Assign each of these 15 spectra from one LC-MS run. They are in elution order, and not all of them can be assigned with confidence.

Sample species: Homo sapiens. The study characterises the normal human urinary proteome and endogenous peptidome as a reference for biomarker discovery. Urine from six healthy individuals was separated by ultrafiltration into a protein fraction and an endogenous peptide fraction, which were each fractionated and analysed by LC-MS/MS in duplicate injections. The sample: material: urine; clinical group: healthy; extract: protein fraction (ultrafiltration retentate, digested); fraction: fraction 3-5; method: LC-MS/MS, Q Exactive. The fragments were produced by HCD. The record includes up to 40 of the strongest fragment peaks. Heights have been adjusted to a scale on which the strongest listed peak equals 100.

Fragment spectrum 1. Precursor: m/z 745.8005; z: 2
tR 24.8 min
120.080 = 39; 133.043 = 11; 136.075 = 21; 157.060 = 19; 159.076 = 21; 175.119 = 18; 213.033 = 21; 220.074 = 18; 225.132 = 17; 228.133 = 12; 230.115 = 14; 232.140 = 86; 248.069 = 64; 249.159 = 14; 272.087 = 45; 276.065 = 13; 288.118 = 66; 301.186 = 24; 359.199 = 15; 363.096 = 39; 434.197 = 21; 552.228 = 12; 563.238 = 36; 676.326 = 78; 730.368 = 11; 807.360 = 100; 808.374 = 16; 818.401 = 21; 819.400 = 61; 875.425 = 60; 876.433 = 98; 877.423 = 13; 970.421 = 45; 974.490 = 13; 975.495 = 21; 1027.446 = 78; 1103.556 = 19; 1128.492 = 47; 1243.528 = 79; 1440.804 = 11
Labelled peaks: 807.360 is y7 | 232.140 is y2 | 1243.528 is y11 | 676.326 is y6 | 1027.446 is y9 | 248.069 is b2 | 1128.492 is y10 | 970.421 is y8 | 363.096 is b3 | 563.238 is y5 | 159.076 is internal TG | 434.197 is y4 | 136.075 is Imm-Y | 175.119 is y1 | 220.074 is a2 | 276.065 is internal C(cam)D | 133.043 is Imm-C(cam)
Matches:
* SC(cam)DTGYMLESDGR, 0.99
Theoretical neutral mass: 1489.5813 Da
Backbone bonds with an ion: 10 of 12

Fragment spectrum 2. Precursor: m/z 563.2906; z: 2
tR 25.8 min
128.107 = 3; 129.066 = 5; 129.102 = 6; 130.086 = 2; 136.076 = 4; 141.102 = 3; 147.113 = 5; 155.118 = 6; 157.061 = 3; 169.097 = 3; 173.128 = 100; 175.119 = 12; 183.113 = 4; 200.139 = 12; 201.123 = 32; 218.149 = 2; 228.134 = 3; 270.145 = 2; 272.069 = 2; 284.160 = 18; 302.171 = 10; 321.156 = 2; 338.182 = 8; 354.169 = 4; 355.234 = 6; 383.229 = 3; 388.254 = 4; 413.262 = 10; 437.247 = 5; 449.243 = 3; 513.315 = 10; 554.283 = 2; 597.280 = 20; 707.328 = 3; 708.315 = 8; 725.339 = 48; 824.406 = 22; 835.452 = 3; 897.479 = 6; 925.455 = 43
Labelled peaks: 173.128 is a2 | 725.339 is y5 | 925.455 is y7 | 201.123 is b2 | 824.406 is y6 | 597.280 is y4 | 284.160 is b3-H2O | 175.119 is y1 | 200.139 is internal VQ-CO | 302.171 is b3 | 338.182 is y2 | 708.315 is y5-NH3 | 437.247 is y3 | 136.076 is Imm-Y | 183.113 is b2-H2O | 383.229 is b4-H2O | 228.134 is internal VQ | 554.283 is precursor-H2O^2+ | 321.156 is y2-NH3
Matches:
* SLTVQC(cam)VYR, 0.99
Theoretical neutral mass: 1124.5648 Da
Backbone bonds with an ion: 7 of 8

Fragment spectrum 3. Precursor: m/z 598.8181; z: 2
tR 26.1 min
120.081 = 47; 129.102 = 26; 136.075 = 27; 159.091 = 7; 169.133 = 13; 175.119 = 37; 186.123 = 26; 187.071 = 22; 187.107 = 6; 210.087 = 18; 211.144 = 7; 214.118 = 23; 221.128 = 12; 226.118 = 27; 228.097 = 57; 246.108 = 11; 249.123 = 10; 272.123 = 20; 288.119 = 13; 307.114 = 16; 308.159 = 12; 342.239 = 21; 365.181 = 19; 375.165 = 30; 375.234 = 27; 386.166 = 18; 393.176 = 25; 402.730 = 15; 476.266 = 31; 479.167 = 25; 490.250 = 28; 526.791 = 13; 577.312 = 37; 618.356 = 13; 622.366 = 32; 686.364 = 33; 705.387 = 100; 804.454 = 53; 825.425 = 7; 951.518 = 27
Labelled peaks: 705.387 is y6 | 228.097 is b2-H2O | 804.454 is y7 | 120.081 is Imm-F | 175.119 is y1 | 476.266 is y8^2+ | 375.165 is b3-H2O | 375.234 is y3 | 951.518 is y8 | 393.176 is b3 | 365.181 is a3 | 402.730 is y7^2+ | 526.791 is y9^2+ | 618.356 is y5 | 221.128 is internal TF-CO | 246.108 is b2 | 249.123 is internal TF | 187.107 is internal VS
Matches:
* (carb)-TTFVSKDISR, 0.99
Theoretical neutral mass: 1195.6197 Da
Backbone bonds with an ion: 7 of 9

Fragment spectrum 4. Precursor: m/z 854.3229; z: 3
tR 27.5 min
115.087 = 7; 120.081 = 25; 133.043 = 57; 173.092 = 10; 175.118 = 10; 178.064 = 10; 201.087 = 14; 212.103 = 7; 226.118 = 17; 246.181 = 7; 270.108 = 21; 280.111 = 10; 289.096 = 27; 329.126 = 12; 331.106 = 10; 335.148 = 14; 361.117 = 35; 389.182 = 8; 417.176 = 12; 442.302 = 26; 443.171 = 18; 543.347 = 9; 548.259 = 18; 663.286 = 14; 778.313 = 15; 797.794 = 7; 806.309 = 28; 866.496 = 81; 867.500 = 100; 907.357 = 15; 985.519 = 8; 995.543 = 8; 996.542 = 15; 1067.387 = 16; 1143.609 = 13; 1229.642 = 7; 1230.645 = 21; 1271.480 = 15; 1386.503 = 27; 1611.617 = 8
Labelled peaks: 133.043 is Imm-C(cam) | 361.117 is b3 | 806.309 is y13^2+ | 1386.503 is y11 | 120.081 is Imm-F | 443.171 is internal PAC(cam)N | 548.259 is y4 | 1067.387 is y8 | 778.313 is y6 | 907.357 is y7 | 1271.480 is y10 | 663.286 is y5 | 335.148 is y2 | 201.087 is b2 | 329.126 is internal PAC(cam) | 173.092 is a2 | 175.118 is y1 | 1611.617 is y13 | 797.794 is y13-NH3^2+
Matches:
* AEC(cam)FPAC(cam)NPQN(deam)GFC(cam)EDDNVC(cam)R, 0.98
Theoretical neutral mass: 2559.9512 Da
Backbone bonds with an ion: 12 of 20

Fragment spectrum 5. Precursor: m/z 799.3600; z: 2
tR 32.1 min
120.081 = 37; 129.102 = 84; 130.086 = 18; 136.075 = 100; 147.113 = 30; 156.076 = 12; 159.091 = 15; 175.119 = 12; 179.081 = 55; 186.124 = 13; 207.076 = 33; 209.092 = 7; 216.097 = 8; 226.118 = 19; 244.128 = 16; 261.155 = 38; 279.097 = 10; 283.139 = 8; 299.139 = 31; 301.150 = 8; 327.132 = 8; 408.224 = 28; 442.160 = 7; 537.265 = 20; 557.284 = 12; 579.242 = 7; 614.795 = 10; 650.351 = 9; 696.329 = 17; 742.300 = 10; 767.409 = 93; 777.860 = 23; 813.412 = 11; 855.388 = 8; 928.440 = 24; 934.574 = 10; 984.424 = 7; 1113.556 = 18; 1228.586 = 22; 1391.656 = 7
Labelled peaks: 136.075 is Imm-Y | 129.102 is y1-H2O | 179.081 is a1 | 261.155 is y2 | 120.081 is Imm-F | 207.076 is b1 | 147.113 is y1 | 408.224 is y3 | 928.440 is y7 | 1228.586 is y10 | 537.265 is y4 | 1113.556 is y9 | 130.086 is y1-NH3 | 696.329 is y11^2+ | 244.128 is y2-NH3 | 186.124 is internal GK | 557.284 is y9^2+ | 813.412 is y6 | 279.097 is internal YD | 614.795 is y10^2+ | 650.351 is y5 | 301.150 is internal DGK | 1391.656 is y11
Matches:
* (carb)-YYDGKDYIEFNK, 0.99
Theoretical neutral mass: 1596.7096 Da
Backbone bonds with an ion: 10 of 11

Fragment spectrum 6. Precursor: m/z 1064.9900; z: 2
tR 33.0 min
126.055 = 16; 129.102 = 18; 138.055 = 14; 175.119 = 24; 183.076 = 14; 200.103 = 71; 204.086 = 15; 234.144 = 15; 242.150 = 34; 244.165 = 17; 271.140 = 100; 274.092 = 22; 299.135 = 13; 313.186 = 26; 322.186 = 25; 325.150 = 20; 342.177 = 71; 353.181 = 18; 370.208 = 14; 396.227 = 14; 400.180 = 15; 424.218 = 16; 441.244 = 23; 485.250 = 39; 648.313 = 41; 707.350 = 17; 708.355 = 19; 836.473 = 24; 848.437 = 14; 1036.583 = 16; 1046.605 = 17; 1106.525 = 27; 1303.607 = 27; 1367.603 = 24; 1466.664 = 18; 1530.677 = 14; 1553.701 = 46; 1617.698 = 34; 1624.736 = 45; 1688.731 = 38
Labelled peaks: 271.140 is b3 | 200.103 is b2 | 342.177 is b4 | 1553.701 is y13-CH4SO | 1624.736 is y14-CH4SO | 648.313 is y4 | 485.250 is y3 | 1688.731 is y14 | 1617.698 is y13 | 242.150 is internal AAV | 1303.607 is y11-CH4SO | 1106.525 is y9 | 313.186 is internal AAVA | 322.186 is y2 | 175.119 is y1 | 1367.603 is y11 | 441.244 is b5 | 325.150 is b4-NH3 | 1466.664 is y12-CH4SO | 424.218 is b5-NH3 | 370.208 is internal QAAV | 1530.677 is y12 | 848.437 is y6 | 183.076 is b2-NH3
Matches:
* AQAAVASYNM(ox)GSNSIYYFR, 0.99
Theoretical neutral mass: 2127.9684 Da
Backbone bonds with an ion: 13 of 18

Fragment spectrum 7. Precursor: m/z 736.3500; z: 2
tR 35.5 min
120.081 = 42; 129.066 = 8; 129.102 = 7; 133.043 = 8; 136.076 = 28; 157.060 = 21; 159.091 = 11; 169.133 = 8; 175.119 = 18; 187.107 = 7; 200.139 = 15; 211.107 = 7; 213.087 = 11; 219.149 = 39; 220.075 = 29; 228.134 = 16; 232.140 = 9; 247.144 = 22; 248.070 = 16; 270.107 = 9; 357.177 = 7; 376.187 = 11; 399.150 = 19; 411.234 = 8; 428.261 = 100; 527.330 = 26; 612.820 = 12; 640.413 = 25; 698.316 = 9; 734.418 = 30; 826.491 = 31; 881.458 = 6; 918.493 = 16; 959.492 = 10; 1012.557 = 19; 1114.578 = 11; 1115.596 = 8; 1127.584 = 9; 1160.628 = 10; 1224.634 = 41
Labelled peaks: 428.261 is y4 | 1224.634 is y11 | 826.491 is y7 | 220.075 is a2 | 527.330 is y5 | 640.413 is y6 | 399.150 is internal PDGE | 1012.557 is y9 | 175.119 is y1 | 248.070 is b2 | 612.820 is y11^2+ | 213.087 is internal PD | 159.091 is Imm-W | 270.107 is internal PDG | 1127.584 is y10 | 698.316 is internal PDGEWL | 232.140 is y2 | 411.234 is y4-NH3 | 133.043 is a1
Matches:
* C(cam)SPDGEWLVPVGR, 0.90
Theoretical neutral mass: 1470.6925 Da
Backbone bonds with an ion: 9 of 12

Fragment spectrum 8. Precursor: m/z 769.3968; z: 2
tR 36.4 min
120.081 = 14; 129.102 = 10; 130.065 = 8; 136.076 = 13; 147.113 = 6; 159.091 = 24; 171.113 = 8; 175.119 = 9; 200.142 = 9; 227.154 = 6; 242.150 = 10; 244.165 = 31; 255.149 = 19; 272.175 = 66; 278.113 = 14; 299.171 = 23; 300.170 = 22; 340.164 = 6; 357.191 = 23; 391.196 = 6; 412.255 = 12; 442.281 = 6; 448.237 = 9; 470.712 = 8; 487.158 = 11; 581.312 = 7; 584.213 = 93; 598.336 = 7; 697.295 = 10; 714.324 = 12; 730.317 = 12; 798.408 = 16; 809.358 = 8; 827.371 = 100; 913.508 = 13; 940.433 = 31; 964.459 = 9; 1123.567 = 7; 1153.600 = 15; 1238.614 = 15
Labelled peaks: 827.371 is y8 | 584.213 is internal PPGC(cam)GD | 272.175 is a2 | 244.165 is y2 | 159.091 is Imm-W | 299.171 is internal GLQ | 357.191 is b3 | 300.170 is b2 | 1238.614 is y12 | 730.317 is y7 | 412.255 is internal IGLQ | 487.158 is internal PGC(cam)GD | 129.102 is y1-H2O | 242.150 is internal LQ | 171.113 is internal IG | 809.358 is y8-H2O | 581.312 is b5-NH3 | 598.336 is b5 | 147.113 is y1
Matches:
* WIGLQLPPGC(cam)GDPK, 0.99
Theoretical neutral mass: 1536.7759 Da
Backbone bonds with an ion: 7 of 13

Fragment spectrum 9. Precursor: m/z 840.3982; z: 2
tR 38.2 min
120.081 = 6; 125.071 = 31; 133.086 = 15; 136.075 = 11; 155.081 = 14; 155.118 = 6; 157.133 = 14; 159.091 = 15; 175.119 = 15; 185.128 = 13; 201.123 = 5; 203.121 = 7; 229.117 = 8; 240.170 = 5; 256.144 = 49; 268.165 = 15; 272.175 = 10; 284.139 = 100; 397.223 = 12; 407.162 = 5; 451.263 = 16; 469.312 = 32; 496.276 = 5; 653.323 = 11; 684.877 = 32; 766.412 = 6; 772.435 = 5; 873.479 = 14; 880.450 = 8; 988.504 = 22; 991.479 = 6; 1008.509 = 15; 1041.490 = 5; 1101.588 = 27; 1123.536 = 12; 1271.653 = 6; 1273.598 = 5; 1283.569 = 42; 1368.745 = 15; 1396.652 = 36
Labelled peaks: 284.139 is b2 | 256.144 is a2 | 1283.569 is y10 | 1396.652 is y11 | 451.263 is y3 | 175.119 is y1 | 1008.509 is y8 | 159.091 is Imm-W | 397.223 is b3 | 1123.536 is y9 | 653.323 is y5 | 136.075 is Imm-Y | 880.450 is y7 | 229.117 is internal DL | 991.479 is y8-NH3 | 766.412 is y6 | 201.123 is internal LS
Matches:
* PWIC(cam)DQNLSDLYR, 0.99
Theoretical neutral mass: 1678.7773 Da
Backbone bonds with an ion: 9 of 12

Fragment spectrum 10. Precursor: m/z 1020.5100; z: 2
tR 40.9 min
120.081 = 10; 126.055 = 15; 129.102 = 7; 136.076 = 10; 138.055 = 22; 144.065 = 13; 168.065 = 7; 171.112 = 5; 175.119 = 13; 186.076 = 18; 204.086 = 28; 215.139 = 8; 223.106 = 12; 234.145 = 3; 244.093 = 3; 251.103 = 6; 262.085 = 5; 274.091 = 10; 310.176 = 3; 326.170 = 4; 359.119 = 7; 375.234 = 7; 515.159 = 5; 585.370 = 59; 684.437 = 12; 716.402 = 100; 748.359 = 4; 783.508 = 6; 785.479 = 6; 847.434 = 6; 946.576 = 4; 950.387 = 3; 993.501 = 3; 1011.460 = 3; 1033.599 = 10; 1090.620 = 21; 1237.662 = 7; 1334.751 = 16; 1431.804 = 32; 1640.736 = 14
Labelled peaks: 716.402 is y13^2+ | 585.370 is y5 | 1431.804 is y13 | 1090.620 is y10 | 1334.751 is y12 | 175.119 is y1 | 684.437 is y6 | 223.106 is a2 | 1033.599 is y9 | 136.076 is Imm-Y | 120.081 is Imm-F | 215.139 is internal IT | 375.234 is y3 | 359.119 is internal QN(deam)D | 783.508 is y7 | 251.103 is b2 | 946.576 is y8 | 244.093 is internal QN(deam) | 950.387 is b8
Matches:
* SYQN(deam)DPPFGSYVVPITVR, 0.65
* SYQ(deam)NDPPFGSYVVPITVR, 0.30
Too few site-determining ions to place the modification firmly.

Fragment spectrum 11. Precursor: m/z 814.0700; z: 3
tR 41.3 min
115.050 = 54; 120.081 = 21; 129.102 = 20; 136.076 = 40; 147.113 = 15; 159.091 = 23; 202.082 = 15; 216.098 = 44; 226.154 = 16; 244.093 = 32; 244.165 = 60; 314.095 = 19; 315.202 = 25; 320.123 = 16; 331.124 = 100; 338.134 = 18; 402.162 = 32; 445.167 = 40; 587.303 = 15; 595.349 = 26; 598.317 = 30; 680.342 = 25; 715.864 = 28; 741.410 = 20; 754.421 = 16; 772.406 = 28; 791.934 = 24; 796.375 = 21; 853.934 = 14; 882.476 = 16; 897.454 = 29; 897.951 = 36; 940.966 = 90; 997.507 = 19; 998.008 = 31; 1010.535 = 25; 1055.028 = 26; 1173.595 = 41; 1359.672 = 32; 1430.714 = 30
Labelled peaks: 940.966 is y16^2+ | 1173.595 is y10 | 136.076 is Imm-Y | 897.951 is y15^2+ M+1 | 1359.672 is y11 | 1430.714 is y12 | 897.454 is y15^2+ | 715.864 is y12^2+ | 772.406 is y13^2+ | 1010.535 is y9 | 680.342 is y11^2+ | 159.091 is Imm-W | 338.134 is internal SSY | 320.123 is internal SSY-H2O | 882.476 is y8 | 754.421 is y7 | 587.303 is y10^2+ | 853.934 is y14^2+
Matches:
* ASQSVSSSYLAWYQQKPGQ(deam)APR, 0.85
Theoretical neutral mass: 2439.1819 Da
Backbone bonds with an ion: 10 of 21

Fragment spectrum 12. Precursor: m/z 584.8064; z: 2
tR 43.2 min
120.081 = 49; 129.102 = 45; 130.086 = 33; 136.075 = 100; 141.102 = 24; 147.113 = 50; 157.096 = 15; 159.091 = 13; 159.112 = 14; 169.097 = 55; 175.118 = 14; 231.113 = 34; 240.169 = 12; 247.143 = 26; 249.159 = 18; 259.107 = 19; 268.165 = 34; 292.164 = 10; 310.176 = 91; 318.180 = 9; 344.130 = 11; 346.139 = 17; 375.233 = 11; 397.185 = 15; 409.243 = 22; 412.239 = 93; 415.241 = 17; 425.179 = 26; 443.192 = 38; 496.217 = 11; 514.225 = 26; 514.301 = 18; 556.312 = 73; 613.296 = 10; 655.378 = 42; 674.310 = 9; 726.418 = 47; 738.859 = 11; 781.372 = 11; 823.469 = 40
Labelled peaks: 136.075 is Imm-Y | 412.239 is y7^2+ | 310.176 is y2 | 556.312 is y4 | 169.097 is internal PA | 147.113 is y1 | 120.081 is Imm-F | 726.418 is y6 | 129.102 is y1-H2O | 655.378 is y5 | 823.469 is y7 | 443.192 is b4 | 268.165 is internal PAV | 231.113 is a2 | 130.086 is y1-NH3 | 425.179 is b4-H2O | 247.143 is internal VF | 514.225 is b5 | 141.102 is internal PA-CO | 409.243 is y3 | 259.107 is b2 | 514.301 is internal PAVFV | 346.139 is b3 | 496.217 is b5-H2O | 292.164 is y2-H2O | 613.296 is b6 | 318.180 is internal AVF
Matches:
* (pyro)-QFSPAVFVYK, 0.99
Theoretical neutral mass: 1167.5964 Da
Backbone bonds with an ion: 8 of 9

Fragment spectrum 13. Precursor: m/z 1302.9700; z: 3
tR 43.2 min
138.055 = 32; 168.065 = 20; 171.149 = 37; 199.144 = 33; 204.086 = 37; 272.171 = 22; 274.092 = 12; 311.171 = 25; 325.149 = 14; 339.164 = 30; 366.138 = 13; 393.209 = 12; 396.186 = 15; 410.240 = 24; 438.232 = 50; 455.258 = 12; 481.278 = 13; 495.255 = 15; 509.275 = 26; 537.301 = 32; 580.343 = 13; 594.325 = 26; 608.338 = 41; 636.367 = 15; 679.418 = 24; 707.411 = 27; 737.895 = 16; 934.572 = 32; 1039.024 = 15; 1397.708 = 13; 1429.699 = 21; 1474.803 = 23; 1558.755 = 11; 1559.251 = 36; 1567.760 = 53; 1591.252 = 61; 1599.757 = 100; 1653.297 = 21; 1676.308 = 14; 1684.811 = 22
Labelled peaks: 1599.757 is b30^2+ | 1591.252 is b30-NH3^2+ | 438.232 is b5-NH3 | 171.149 is a2 | 199.144 is b2 | 537.301 is b6-NH3 | 934.572 is y8 | 707.411 is b8-NH3 | 594.325 is b7-NH3 | 1474.803 is y13 | 272.171 is y2 | 737.895 is y13^2+ | 455.258 is b5
Matches:
* VVAQGVGIPEDSIFTMADRGEC(cam)VPGEQEPEPILIPR isolated at M+1, 0.35
* VVAQ(deam)GVGIPEDSIFTMADRGEC(cam)VPGEQEPEPILIPR, 0.20
A deamidated peptide is hard to tell from a heavier isotope of the unmodified one.

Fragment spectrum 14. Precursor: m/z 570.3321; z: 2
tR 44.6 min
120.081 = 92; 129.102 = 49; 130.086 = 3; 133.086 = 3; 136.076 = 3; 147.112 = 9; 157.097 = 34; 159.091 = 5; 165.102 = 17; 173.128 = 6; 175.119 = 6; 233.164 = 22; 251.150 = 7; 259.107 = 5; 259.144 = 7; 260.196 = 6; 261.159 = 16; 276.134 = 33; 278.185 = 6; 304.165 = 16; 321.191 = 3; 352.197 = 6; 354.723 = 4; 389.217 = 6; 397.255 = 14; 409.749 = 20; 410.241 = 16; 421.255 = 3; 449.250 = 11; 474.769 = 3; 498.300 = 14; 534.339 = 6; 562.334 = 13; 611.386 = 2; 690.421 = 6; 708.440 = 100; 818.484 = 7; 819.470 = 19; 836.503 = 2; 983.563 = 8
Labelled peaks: 708.440 is y6 | 120.081 is Imm-F | 129.102 is a1 | 157.097 is b1 | 276.134 is internal FQ | 409.749 is y7-H2O^2+ | 819.470 is y7-NH3 | 304.165 is b2 | 410.241 is y7-NH3^2+ | 498.300 is y4 | 397.255 is y3 | 562.334 is internal PLTHL | 449.250 is internal PLTH | 147.112 is y1 | 983.563 is y8 | 251.150 is internal HL | 818.484 is y7-H2O | 352.197 is internal LTH | 260.196 is y2 | 354.723 is y6^2+ | 130.086 is y1-NH3 | 836.503 is y7 | 611.386 is y5
Matches:
* (carb)-LFQPLTHLK, 0.99
Theoretical neutral mass: 1138.6499 Da
Backbone bonds with an ion: 8 of 8

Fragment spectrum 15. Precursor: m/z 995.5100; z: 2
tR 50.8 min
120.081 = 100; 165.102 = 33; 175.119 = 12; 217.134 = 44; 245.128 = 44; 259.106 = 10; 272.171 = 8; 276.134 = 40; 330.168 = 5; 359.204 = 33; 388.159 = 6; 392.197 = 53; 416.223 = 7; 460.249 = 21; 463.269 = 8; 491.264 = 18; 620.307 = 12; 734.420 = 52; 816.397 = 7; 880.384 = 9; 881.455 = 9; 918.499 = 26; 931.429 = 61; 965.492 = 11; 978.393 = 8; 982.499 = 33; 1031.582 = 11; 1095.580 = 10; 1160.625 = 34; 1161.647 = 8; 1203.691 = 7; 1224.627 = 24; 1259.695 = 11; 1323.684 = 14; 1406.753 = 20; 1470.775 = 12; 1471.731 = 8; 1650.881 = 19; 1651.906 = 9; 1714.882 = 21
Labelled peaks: 120.081 is Imm-F | 392.197 is internal PFF | 734.420 is y6 | 276.134 is b2 | 1160.625 is y10-CH4SO | 982.499 is y8 | 918.499 is y8-CH4SO | 1224.627 is y10 | 1714.882 is y14 | 1650.881 is y14-CH4SO | 491.264 is internal PFFV | 1323.684 is y11 | 175.119 is y1 | 1470.775 is y12 | 620.307 is internal PFFVE | 1259.695 is y11-CH4SO | 1031.582 is y9-CH4SO | 259.106 is b2-NH3 | 1095.580 is y9 | 881.455 is y7
Matches:
* FQPFFVELTM(ox)PYSVIR, 0.99
Theoretical neutral mass: 1989.0070 Da
Backbone bonds with an ion: 9 of 15